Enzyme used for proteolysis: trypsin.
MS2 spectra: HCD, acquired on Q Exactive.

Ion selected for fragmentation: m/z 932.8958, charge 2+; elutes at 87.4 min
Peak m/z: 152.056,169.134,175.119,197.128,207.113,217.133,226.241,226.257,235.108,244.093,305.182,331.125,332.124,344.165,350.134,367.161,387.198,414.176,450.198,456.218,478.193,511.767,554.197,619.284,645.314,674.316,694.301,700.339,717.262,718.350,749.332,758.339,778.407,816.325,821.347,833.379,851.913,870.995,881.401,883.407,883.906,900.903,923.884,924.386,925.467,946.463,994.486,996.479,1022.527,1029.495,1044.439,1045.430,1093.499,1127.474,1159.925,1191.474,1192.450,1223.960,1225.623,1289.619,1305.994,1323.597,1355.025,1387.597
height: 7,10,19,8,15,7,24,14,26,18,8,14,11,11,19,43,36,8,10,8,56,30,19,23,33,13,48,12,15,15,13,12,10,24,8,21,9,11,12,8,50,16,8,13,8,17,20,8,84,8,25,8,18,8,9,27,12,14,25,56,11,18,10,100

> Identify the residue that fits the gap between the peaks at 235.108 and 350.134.
The gap amounts to 115.026; the matching residue is aspartate (D) at residue mass 115.027.

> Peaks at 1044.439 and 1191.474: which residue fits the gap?
A difference of 147.035 is observed; it matches methionine (M) with oxidation, residue mass 147.035.

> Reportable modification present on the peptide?
Yes, the peptide bears oxidation on M7 and phosphorylation on S12.

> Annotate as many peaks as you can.
175.119	y1 +R
387.198	y3 +PD
554.197	y4 +S[+79.9663]
717.262	y5 +Y
816.325	y6 +V
1044.439	y8 +LD
1191.474	y9 +M[+15.9949]
1387.597	y11 +PV
694.301	y11++
235.108	b2 +FS
350.134	b3 +D
478.193	b4 +Q
674.316	b6 +PV
821.347	b7 +M[+15.9949]
456.218	y4-H3PO4
619.284	y5-H3PO4
718.350	y6-H3PO4
833.379	y7-H3PO4
946.463	y8-H3PO4
1093.499	y9-H3PO4
1127.474	y9-CH4SO
1289.619	y11-H3PO4
1323.597	y11-CH4SO
645.314	y11-H3PO4++
749.332	y12-H2O++
332.124	b3-H2O
207.113	a2
450.198	a4
883.906	precursor-H3PO4++
923.884	precursor-H2O++
924.386	precursor-NH3++
169.134	internal-PV-CO
197.128	internal-PV
244.093	internal-DQ
331.125	internal-SDQ
344.165	internal-PVM[+15.9949]

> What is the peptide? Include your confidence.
{"FSDQPVM[+15.9949]LDVYS[+79.9663]PDR": 0.99}